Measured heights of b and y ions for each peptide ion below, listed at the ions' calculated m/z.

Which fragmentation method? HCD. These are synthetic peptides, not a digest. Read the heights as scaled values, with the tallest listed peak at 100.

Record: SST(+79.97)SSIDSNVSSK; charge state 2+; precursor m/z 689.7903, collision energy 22
147.113	6	y(1)
175.071	12	b(2)
234.145	15	y(2)
321.177	56	y(3)
356.085	20	b(3)
420.245	9	y(4)
443.117	15	b(4)
530.149	17	b(5)
534.288	14	y(5)
602.758	5	y(11)(2+)
621.320	41	y(6)
643.233	7	b(6)
646.274	9	y(12)(2+)
736.347	100	y(7)
758.260	19	b(7)
849.431	68	y(8)
936.463	70	y(9)
959.335	6	b(9)
1023.495	29	y(10)
1058.404	28	b(10)
1204.509	6	y(11)

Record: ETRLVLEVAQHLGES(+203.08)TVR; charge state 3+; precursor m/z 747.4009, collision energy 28
175.119	19	y(1)
387.199	5	b(3)
470.777	18	b(8)(2+)
506.295	17	b(9)(2+)
551.280	24	y(8)(2+)
638.854	100	b(11)(2+)
695.396	62	b(12)(2+)
700.362	7	y(11)(2+)
723.907	9	b(13)(2+)
788.428	8	b(14)(2+)
841.478	43	b(7)
851.411	91	y(6)
927.502	4	y(15)(2+)
940.546	21	b(8)
964.495	66	y(7)
1011.583	46	b(9)
1101.553	34	y(8)
1139.642	65	b(10)

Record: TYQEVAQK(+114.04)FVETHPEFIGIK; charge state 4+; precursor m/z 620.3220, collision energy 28
147.113	22	y(1)
265.118	46	b(2)
317.218	8	y(3)
393.177	11	b(3)
402.237	11	y(7)(2+)
470.766	6	y(8)(2+)
521.290	29	y(9)(2+)
522.219	11	b(4)
553.635	14	y(13)(3+)
585.811	18	y(10)(2+)
596.321	19	y(14)(3+)
620.000	100	y(15)(3+)
635.346	56	y(11)(2+)
653.023	29	y(16)(3+)
692.325	10	b(6)
696.037	17	y(17)(3+)
708.880	86	y(12)(2+)
738.723	42	y(18)(3+)
793.078	17	y(19)(3+)
803.466	55	y(7)
829.949	50	y(13)(2+)
893.978	12	y(14)(2+)
929.497	39	y(15)(2+)
940.525	17	y(8)
979.031	16	y(16)(2+)
1041.573	13	y(9)

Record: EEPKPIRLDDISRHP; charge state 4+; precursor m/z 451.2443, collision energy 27
116.071	37	y(1)
259.092	12	b(2)
305.177	27	y(5)(2+)
362.690	2	y(6)(2+)
409.231	2	y(3)
440.246	25	y(11)(3+)
482.944	10	y(12)(3+)
496.263	14	y(4)
515.295	55	y(13)(3+)
517.283	4	b(13)(3+)
562.969	18	b(14)(3+)
597.312	8	b(10)(2+)
611.339	12	y(10)(2+)
659.865	100	y(11)(2+)
723.912	8	y(12)(2+)

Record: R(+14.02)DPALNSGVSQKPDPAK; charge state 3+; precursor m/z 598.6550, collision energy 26
147.113	10	y(1)
218.150	2	y(2)
284.166	2	b(5)(2+)
286.151	6	b(2)
315.203	70	y(3)
341.188	3	b(6)(2+)
384.704	3	b(7)(2+)
413.214	3	b(8)(2+)
430.230	1	y(4)
435.738	8	y(8)(2+)
454.241	8	b(4)
462.749	4	b(9)(2+)
485.272	2	y(9)(2+)
506.265	2	b(10)(2+)
513.783	3	y(10)(2+)
527.282	11	y(5)
557.299	5	y(11)(2+)
567.325	10	b(5)
614.320	2	y(12)(2+)
634.341	2	b(12)(2+)
655.377	6	y(6)
681.368	6	b(6)
740.381	100	b(14)(2+)
754.907	4	y(15)(2+)
768.400	3	b(7)
783.436	3	y(7)
824.426	8	b(16)(2+)
825.421	18	b(8)
870.468	18	y(8)
924.490	10	b(9)
969.536	2	y(9)
1011.522	2	b(10)
1026.558	3	y(10)
1113.590	2	y(11)
1139.580	5	b(11)

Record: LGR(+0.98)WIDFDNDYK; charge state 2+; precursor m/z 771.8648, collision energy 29
147.113	3	y(1)
171.113	12	b(2)
310.176	22	y(2)
328.198	38	b(3)
425.203	4	y(3)
514.277	8	b(4)
539.246	15	y(4)
608.269	7	y(9)(2+)
654.273	17	y(5)
801.341	25	y(6)
916.368	100	y(7)
1029.452	75	y(8)
1215.532	89	y(9)